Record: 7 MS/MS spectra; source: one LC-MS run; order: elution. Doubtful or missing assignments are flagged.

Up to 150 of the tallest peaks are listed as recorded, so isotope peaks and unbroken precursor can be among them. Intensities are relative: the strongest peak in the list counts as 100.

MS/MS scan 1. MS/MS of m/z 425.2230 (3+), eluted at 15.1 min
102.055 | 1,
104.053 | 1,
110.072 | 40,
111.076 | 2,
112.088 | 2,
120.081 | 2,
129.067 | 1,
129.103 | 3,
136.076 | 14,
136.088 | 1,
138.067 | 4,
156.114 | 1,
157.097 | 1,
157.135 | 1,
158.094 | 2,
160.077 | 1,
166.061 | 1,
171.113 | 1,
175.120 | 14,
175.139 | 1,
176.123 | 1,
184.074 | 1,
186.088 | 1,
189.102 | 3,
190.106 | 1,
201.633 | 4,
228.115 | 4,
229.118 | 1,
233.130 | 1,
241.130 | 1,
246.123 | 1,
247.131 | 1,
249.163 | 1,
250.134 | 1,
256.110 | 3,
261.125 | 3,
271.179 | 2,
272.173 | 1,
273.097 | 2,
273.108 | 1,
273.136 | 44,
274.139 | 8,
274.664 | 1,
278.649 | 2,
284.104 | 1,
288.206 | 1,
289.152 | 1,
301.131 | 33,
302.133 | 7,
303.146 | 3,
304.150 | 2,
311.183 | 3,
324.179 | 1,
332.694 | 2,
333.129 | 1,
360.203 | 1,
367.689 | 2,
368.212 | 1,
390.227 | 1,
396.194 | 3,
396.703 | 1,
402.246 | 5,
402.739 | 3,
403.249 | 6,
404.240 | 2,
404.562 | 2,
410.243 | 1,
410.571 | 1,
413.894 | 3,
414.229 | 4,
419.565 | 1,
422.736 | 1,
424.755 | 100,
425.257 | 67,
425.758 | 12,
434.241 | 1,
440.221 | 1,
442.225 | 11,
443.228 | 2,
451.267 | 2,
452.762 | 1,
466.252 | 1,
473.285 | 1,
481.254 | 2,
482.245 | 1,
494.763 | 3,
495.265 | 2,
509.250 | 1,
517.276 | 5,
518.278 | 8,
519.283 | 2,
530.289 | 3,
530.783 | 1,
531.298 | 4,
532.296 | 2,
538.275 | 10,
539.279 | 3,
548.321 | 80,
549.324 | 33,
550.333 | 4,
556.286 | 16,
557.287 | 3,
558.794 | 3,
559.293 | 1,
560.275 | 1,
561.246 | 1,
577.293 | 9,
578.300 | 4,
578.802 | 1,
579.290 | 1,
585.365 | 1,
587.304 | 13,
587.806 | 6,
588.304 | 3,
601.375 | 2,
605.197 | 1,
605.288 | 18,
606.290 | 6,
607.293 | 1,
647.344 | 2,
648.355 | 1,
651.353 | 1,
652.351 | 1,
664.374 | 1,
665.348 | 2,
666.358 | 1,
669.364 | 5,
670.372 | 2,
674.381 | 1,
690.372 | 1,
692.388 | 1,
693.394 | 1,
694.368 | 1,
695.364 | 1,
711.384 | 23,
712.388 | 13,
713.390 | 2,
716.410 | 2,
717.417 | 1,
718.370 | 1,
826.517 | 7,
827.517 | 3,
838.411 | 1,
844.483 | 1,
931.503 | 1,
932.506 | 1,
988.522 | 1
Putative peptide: RPGMYIGST[Dehydrated]GPR
Conf.: speculative
Next best: RPGMYIGS[Dehydrated]TGPR (speculative)
The peaks do not settle the modification site.
Labelled peaks (top candidate): 175.12 is y1 | 272.17 is y2 | 250.13 is y5++ | 556.29 is y6 | 278.65 is y6++ | 669.36 is y7 | 482.25 is y9++ | 311.18 is b3 | 442.23 is b4 | 605.29 is b5 | 303.15 is b5++ | 718.37 is b6 | 158.09 is y1-NH3 | 481.25 is y5-H2O | 241.13 is y5-H2O++ | 538.28 is y6-H2O | 651.35 is y7-H2O | 414.23 is a4 | 577.29 is a5 | 104.05 is Imm-M | 112.09 is Imm-R-NH3 | 136.08 is Imm-Y | 176.12 is y1 isotope | 443.23 is b4 isotope | 539.28 is y6-H2O isotope | 557.29 is y6 isotope | 578.30 is a5 isotope | 606.29 is b5 isotope | 607.29 is b5 2nd isotope | 652.35 is y7-H2O isotope | 670.37 is y7 isotope

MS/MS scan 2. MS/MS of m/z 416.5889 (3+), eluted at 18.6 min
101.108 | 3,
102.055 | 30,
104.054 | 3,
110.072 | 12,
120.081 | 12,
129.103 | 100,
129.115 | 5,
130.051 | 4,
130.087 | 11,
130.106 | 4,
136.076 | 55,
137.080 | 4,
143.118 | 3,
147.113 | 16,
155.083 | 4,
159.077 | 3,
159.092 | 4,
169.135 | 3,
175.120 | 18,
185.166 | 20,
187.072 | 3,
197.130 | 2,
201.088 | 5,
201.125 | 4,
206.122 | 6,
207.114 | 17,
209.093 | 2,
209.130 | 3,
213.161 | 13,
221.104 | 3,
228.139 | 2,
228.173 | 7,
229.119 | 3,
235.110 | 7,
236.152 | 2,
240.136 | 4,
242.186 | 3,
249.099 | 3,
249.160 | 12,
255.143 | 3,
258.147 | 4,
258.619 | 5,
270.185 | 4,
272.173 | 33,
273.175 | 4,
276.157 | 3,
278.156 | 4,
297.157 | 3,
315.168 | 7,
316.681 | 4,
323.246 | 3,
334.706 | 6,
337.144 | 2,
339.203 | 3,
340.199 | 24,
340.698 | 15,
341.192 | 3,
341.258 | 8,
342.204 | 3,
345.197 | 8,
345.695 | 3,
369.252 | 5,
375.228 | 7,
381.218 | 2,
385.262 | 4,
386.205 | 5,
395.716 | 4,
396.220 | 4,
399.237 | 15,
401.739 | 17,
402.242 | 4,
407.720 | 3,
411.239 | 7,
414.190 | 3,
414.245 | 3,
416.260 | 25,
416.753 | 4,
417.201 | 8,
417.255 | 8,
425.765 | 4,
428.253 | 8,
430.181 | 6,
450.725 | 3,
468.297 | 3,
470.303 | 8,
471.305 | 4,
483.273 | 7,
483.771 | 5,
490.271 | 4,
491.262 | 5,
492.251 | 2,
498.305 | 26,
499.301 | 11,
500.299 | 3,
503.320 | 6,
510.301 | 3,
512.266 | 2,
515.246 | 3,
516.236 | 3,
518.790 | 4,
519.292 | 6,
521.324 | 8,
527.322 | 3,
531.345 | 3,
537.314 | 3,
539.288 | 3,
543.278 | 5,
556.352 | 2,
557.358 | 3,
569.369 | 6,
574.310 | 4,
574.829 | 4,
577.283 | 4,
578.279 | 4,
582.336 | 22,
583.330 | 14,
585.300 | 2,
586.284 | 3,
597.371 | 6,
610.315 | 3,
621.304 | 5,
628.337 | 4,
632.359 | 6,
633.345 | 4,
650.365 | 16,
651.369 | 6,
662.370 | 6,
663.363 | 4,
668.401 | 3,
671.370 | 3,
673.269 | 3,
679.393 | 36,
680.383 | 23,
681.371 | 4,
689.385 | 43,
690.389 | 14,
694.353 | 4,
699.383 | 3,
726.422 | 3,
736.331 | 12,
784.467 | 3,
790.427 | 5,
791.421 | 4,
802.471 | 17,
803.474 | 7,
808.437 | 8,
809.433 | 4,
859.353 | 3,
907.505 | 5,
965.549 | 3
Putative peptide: VKLVEPNT[Dehydrated]IPR
Conf.: good
Next best: none found
Mods: dehydration on T8 | Formula: C57H98N16O15 | Precursor error: +4.1 ppm | Backbone bonds with an ion: 9 of 10 | Order taken from the database: V1-K2
Labelled peaks: 175.12 is y1 | 272.17 is y2 | 385.26 is y3 | 468.30 is y4 | 582.34 is y5 | 679.39 is y6 | 340.20 is y6++ | 808.44 is y7 | 907.51 is y8 | 228.17 is b2 | 341.26 is b3 | 569.37 is b5 | 662.37 is y6-NH3 | 790.43 is y7-H2O | 395.72 is y7-H2O++ | 323.25 is b3-H2O | 101.11 is Imm-K | 102.06 is Imm-E | 129.12 is Imm-R | 273.18 is y2 isotope | 340.70 is y6++ isotope | 809.43 is y7 isotope

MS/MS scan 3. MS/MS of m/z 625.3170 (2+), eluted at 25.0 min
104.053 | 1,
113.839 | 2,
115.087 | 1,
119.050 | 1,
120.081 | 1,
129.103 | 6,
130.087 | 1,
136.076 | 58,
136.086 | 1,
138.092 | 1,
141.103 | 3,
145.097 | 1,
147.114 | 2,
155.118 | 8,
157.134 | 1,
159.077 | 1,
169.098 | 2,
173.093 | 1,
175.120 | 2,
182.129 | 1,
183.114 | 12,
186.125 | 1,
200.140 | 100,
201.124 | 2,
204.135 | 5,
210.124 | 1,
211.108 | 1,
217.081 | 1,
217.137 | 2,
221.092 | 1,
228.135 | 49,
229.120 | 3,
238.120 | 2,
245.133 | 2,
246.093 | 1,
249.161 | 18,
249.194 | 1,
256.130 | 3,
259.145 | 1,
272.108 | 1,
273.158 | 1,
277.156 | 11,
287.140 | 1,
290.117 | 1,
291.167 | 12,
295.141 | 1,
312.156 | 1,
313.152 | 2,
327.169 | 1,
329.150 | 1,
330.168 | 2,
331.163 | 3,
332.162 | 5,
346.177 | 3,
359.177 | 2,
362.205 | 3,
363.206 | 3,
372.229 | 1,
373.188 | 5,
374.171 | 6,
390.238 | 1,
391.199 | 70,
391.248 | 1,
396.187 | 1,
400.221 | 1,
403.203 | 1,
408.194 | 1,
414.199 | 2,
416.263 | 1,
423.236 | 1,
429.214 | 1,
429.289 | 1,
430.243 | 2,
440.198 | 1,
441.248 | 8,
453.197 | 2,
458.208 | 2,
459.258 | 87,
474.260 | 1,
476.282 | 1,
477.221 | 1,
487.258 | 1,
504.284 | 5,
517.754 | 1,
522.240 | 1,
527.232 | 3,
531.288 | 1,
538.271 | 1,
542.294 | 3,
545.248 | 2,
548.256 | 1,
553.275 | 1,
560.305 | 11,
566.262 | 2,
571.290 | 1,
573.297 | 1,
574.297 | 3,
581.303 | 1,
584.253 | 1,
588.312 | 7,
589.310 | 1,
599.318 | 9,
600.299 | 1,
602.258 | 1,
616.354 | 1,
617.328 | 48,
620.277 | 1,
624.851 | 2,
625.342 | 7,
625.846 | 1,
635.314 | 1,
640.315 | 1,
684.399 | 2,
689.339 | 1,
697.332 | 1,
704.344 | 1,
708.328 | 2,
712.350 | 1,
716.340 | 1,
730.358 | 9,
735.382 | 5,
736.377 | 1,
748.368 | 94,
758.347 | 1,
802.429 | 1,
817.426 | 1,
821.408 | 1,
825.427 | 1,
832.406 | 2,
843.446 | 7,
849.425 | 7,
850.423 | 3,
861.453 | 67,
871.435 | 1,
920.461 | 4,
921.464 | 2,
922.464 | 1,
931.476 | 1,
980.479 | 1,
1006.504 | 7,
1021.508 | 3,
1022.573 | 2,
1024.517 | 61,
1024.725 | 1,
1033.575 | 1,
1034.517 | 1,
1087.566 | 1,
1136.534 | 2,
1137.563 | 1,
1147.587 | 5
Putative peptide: LDTANFGDQLR
Conf.: good
Next best: none found
Mods: none | Formula: C53H84N16O19 | Precursor error: +7.7 ppm | Backbone bonds with an ion: 9 of 10 | From protein: Mycofactocin maturase MftC (SAMN02745219_03069, A0A1M6L758) | Order taken from the database: Q9-L10
Labelled peaks: 175.12 is y1 | 416.26 is y3 | 531.29 is y4 | 588.31 is y5 | 735.38 is y6 | 849.43 is y7 | 920.46 is y8 | 1021.51 is y9 | 1136.53 is y10 | 229.12 is b2 | 330.17 is b3 | 571.29 is y5-NH3 | 832.41 is y7-NH3 | 211.11 is b2-H2O | 312.16 is b3-H2O | 201.12 is a2 | 120.08 is Imm-F | 589.31 is y5 isotope | 850.42 is y7 isotope | 921.46 is y8 isotope | 922.46 is y8 2nd isotope

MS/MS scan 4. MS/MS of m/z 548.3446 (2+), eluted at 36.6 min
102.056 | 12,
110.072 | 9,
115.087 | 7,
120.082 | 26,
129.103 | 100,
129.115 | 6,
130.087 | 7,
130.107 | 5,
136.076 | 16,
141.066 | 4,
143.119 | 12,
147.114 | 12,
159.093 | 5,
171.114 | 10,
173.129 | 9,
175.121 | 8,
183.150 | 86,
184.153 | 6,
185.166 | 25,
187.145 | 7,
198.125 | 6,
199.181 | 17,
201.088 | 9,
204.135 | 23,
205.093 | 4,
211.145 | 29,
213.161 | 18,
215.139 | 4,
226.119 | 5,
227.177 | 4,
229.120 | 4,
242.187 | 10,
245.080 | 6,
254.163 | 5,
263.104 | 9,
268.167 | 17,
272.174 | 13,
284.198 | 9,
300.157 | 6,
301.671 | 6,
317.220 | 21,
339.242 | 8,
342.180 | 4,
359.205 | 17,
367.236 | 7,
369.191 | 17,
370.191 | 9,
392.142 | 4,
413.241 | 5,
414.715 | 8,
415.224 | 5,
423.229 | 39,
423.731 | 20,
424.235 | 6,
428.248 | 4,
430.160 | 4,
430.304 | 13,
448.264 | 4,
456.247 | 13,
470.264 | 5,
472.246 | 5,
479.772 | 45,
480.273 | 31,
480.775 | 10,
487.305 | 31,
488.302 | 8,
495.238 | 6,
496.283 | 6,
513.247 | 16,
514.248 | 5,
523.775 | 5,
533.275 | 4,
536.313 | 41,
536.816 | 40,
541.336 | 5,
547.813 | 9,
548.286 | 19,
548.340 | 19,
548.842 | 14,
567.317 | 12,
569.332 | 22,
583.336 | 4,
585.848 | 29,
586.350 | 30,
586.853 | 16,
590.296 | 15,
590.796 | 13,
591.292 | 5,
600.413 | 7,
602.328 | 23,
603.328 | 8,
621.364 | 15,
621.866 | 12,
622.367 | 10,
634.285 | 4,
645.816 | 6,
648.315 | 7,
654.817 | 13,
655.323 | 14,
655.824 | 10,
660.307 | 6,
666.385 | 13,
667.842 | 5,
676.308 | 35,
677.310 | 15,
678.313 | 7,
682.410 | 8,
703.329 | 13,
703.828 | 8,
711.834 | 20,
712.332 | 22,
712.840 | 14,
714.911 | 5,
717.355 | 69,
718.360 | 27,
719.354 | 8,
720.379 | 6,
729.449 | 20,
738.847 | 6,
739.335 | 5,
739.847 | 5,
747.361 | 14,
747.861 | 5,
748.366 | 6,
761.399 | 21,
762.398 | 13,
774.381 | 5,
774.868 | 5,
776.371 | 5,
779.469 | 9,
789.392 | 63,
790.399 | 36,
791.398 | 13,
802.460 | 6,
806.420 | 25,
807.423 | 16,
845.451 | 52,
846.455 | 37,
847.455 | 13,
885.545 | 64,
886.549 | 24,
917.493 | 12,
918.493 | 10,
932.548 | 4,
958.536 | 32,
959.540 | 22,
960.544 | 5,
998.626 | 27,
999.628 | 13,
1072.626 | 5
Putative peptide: PLGVEAVIIGK
Conf.: firm
Next best: none found
Mods: none | Formula: C51H90N12O14 | Precursor error: +4.3 ppm | Backbone bonds with an ion: 10 of 10 | From protein: 1-(5-phosphoribosyl)-5-[(5-phosphoribosylamino)methylideneamino] imidazole-4-carboxamide isomerase (hisA, A0A1M6IUJ5) | Order taken from the database: none
Labelled peaks: 147.11 is y1 | 204.14 is y2 | 317.22 is y3 | 430.30 is y4 | 600.41 is y6 | 729.45 is y7 | 885.55 is y9 | 998.63 is y10 | 211.15 is b2 | 268.17 is b3 | 367.24 is b4 | 496.28 is b5 | 567.32 is b6 | 666.39 is b7 | 779.47 is b8 | 129.10 is y1-H2O | 130.09 is y1-NH3 | 183.15 is a2 | 339.24 is a4 | 284.20 is int(AVI) | 300.16 is int(VEA) | 413.24 is int(EAVI) | 102.06 is Imm-E | 130.11 is y1-H2O isotope | 184.15 is a2 isotope | 886.55 is y9 isotope | 999.63 is y10 isotope

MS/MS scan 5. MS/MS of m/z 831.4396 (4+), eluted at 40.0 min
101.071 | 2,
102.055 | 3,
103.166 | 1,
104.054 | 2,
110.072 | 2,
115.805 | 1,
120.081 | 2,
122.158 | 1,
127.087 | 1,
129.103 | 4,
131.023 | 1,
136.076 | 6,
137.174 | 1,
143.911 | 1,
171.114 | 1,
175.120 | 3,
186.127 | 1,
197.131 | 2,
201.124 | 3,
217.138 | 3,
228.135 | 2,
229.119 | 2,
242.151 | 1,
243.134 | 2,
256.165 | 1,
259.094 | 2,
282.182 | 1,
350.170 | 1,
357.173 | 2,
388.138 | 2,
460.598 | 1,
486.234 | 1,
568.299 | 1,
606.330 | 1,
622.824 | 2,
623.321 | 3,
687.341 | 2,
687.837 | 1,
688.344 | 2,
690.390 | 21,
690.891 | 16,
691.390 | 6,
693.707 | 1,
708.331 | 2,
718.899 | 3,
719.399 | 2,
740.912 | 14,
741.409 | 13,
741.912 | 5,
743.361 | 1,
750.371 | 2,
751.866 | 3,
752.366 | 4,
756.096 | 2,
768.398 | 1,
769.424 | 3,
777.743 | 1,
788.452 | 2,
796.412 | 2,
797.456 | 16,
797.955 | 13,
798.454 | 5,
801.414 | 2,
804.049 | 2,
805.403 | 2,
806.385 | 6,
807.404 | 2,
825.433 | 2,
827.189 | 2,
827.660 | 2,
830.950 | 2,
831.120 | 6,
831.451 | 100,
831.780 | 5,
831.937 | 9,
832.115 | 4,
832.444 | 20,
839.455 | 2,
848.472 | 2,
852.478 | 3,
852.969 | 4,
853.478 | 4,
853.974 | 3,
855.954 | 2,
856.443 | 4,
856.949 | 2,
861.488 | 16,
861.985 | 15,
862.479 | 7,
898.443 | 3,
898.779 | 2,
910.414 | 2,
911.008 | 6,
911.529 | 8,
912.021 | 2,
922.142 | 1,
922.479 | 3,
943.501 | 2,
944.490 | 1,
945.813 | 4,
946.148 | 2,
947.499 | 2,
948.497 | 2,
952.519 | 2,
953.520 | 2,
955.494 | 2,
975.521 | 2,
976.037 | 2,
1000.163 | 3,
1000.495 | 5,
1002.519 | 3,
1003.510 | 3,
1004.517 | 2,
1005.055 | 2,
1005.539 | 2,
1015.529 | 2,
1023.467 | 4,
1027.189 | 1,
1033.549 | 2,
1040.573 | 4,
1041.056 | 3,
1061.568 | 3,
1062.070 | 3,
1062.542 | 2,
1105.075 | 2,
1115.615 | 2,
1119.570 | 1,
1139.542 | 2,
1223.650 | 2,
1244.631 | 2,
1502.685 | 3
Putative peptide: YGYSVHVPVLEEEVQLTPALPVGE[Methyl]EELRR
Conf.: speculative
Next best: YGYSVHVPVLEEEVQLTPALPVGEE[Methyl]ELRR (speculative); YGYSVHVPVLEEEVQLTPALPVGEEE[Methyl]LRR (speculative); YGYSVHVPVLEEEVQLTPALPVGEEELR[Methyl]R (speculative)
The peaks do not settle the modification site.
Labelled peaks (top candidate): 175.12 is y1 | 606.33 is y10++ | 690.39 is y12++ | 460.60 is y12+++ | 740.91 is y13++ | 797.46 is y14++ | 861.49 is y15++ | 911.01 is y16++ | 975.52 is y17++ | 693.71 is y18+++ | 806.39 is b7 | 1002.52 is b9 | 1244.63 is b11 | 622.82 is b11++ | 687.34 is b12++ | 751.87 is b13++ | 801.41 is b14++ | 788.45 is y14-H2O++ | 852.48 is y15-H2O++ | 852.97 is y15-NH3++ | 827.19 is precursor-NH3++++ | 197.13 is int(VP) | 201.12 is int(EV-CO) | 228.14 is int(VQ) | 229.12 is int(EV) | 242.15 is int(QL) | 243.13 is int(LE) | 259.09 is int(EE) | 282.18 is int(PAL) | 350.17 is int(YSV) | 388.14 is int(EEE) | 568.30 is int(PVLEE) | 101.07 is Imm-Q | 102.06 is Imm-E | 110.07 is Imm-H | 136.08 is Imm-Y | 687.84 is b12++ isotope | 688.34 is b12++ 2nd isotope | 690.89 is y12++ isotope | 691.39 is y12++ 2nd isotope | 741.41 is y13++ isotope | 741.91 is y13++ 2nd isotope | 752.37 is b13++ isotope | 797.96 is y14++ isotope | 798.45 is y14++ 2nd isotope | 861.99 is y15++ isotope | 862.48 is y15++ 2nd isotope

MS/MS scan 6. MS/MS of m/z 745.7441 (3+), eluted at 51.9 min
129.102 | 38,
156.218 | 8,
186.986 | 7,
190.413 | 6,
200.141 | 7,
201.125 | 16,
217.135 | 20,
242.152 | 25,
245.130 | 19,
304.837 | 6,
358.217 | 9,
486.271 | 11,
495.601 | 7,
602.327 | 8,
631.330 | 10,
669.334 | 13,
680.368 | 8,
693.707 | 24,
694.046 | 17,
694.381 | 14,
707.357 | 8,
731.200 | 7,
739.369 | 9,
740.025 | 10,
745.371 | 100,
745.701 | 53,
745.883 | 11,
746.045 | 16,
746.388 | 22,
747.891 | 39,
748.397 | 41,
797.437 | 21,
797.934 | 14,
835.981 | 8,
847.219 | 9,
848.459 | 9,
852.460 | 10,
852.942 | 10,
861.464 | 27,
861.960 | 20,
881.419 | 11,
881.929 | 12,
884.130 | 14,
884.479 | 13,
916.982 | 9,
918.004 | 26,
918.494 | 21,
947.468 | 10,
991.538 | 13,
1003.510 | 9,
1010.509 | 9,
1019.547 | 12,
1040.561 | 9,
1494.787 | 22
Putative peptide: no peptide assigned

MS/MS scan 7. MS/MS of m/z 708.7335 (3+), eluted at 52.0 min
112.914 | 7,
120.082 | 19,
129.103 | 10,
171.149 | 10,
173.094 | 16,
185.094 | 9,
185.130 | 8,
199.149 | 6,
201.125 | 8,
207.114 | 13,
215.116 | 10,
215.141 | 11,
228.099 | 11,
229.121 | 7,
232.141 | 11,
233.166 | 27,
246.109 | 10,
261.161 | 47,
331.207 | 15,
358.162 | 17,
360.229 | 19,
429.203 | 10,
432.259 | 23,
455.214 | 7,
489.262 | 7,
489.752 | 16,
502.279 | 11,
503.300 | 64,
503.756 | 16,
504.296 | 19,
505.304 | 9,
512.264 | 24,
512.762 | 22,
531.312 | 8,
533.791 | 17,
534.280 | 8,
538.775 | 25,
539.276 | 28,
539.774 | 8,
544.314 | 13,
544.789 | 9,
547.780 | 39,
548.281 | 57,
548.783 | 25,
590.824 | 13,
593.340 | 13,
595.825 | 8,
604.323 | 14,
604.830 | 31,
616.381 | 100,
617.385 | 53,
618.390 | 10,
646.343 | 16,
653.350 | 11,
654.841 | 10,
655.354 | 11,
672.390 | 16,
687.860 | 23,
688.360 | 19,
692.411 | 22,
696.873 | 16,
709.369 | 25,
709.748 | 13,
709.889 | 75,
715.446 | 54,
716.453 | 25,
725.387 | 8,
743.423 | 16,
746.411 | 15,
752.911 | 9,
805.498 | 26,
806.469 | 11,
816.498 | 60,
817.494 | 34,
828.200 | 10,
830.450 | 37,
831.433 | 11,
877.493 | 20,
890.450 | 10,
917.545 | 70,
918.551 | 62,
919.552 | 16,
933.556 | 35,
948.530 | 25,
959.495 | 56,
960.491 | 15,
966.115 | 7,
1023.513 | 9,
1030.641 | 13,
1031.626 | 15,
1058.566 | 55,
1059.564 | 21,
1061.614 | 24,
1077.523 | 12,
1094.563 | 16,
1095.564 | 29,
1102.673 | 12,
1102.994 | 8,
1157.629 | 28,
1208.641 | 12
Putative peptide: RYLDRSSALQQLVSFALR isolated at M+1
Conf.: good
Next best: none found
Mods: none | Formula: C94H155N29O27 | Backbone bonds with an ion: 6 of 17 | From protein: Uncharacterized protein family (UPF0175) (SAMN02745219_02624, A0A1M6JJN1) | Order taken from the database: R1-D4, R5-L9, S14-R18
Labelled peaks: 593.34 is y5 | 692.41 is y6 | 805.50 is y7 | 933.56 is y8 | 1061.61 is y9 | 531.31 is y9++ | 548.28 is b4 | 595.83 is b10++ | 120.08 is Imm-F

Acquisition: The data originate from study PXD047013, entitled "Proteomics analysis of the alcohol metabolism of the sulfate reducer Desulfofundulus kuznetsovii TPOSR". Material from Desulfofundulus sp. TPOSR was analysed. Experimental condition: strain: TPOSR (DSM 110707); genome: GCF_011393055.1; material: cells; treatment: lactate (20 mM) as electron donor; time: mid-exponential phase. Digestion: trypsin. For these measurements the instrument was Orbitrap Exploris 480 and fragmentation was done by HCD.